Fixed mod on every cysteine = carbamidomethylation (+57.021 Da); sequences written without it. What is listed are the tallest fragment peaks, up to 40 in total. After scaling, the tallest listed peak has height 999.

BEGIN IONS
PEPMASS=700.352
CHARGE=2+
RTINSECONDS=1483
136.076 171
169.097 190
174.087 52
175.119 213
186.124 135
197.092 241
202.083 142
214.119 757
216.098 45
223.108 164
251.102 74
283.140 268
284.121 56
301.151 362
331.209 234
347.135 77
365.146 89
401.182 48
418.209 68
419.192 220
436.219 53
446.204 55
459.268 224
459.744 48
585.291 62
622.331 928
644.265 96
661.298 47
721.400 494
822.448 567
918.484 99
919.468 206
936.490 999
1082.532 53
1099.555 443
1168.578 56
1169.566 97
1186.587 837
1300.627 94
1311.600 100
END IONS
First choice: VNSYNTVYQGVR
P(correct): 99%
Mods: none
Molecular formula: C61H94N18O20
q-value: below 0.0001
Species: Photorhabdus laumondii
Measured neutral mass: 1398.689 Da
Peak annotations: 136.08 -> immonium Y, 174.09 -> NS-CO internal, 175.12 -> y1, 186.12 -> a2, 197.09 -> b2-NH3, 202.08 -> NS internal, 214.12 -> b2, 216.10 -> NT internal, 223.11 -> SY-CO internal, 251.10 -> SY internal, 283.14 -> b3-H2O, 301.15 -> b3, 331.21 -> y3, 347.14 -> NSY-H2O internal, 365.15 -> NSY internal, 446.20 -> b4-H2O, 459.27 -> y4, 459.74 -> y8-H2O(2+), 622.33 -> y5, 661.30 -> b6-H2O, 721.40 -> y6, 822.45 -> y7, 918.48 -> y8-H2O, 919.47 -> y8-NH3, 936.49 -> y8, 1082.53 -> y9-NH3, 1099.56 -> y9, 1168.58 -> y10-H2O, 1169.57 -> y10-NH3, 1186.59 -> y10, 1300.63 -> y11

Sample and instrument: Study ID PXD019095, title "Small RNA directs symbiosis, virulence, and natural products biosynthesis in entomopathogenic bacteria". Derived from Photorhabdus laumondii. The digestion used trypsin. What were the spectra measured on? Q Exactive.